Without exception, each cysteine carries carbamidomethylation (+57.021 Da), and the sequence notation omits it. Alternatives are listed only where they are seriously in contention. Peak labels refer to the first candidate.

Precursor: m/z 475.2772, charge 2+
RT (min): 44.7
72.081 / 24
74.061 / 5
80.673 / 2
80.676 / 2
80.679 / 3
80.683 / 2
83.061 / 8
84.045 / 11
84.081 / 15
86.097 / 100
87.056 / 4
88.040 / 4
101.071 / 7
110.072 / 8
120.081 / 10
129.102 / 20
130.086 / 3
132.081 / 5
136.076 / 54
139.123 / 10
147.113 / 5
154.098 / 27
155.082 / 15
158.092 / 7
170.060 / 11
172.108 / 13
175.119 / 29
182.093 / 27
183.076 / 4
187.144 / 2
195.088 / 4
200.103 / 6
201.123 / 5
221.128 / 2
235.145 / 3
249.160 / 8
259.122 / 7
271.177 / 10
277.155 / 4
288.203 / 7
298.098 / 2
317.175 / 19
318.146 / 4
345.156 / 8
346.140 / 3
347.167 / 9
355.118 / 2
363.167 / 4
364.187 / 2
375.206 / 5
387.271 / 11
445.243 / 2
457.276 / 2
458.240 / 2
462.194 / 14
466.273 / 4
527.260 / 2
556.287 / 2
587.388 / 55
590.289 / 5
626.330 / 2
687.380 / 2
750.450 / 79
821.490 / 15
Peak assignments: 175.119 is y(1), 288.203 is y(2), 387.271 is y(3), 587.388 is y(5), 750.450 is y(6), 821.490 is y(7), 200.103 is b(2), 363.167 is b(3), 158.092 is y(1)-17, 271.177 is y(2)-17, 457.276 is y(4)-17, 182.093 is b(2)-18, 183.076 is b(2)-17, 345.156 is b(3)-18, 346.140 is b(3)-17, 458.240 is b(4)-18, 101.071 is a(1), 172.108 is a(2), 466.273 is prec-18^2, 201.123 is int. LS, 249.160 is int. YL-28, 277.155 is int. YL, 364.187 is int. YLS, 72.081 is imm(V), 84.045 is imm(Q-17), 86.097 is imm(L/I), 136.076 is imm(Y)
Top candidate: QAYLSVLR
Match confidence: high
Modifications: none
Error: +0.6 ppm
Backbone bonds with an ion: 6 of 7
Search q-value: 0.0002
Protein: Annexin (A0A3Q0KHN3)
Precursor neutral mass: 948.540 Da
Order not fixed by the main ion series: L4-S5

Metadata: Sample source (organism): Schistosoma mansoni. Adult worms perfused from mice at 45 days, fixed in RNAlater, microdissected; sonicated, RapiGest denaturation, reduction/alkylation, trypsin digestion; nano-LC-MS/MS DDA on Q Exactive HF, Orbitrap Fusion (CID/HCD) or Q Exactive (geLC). Sample conditions: material: esophageal fragment; time: adult, 45 days after mouse infection. The protease here was trypsin.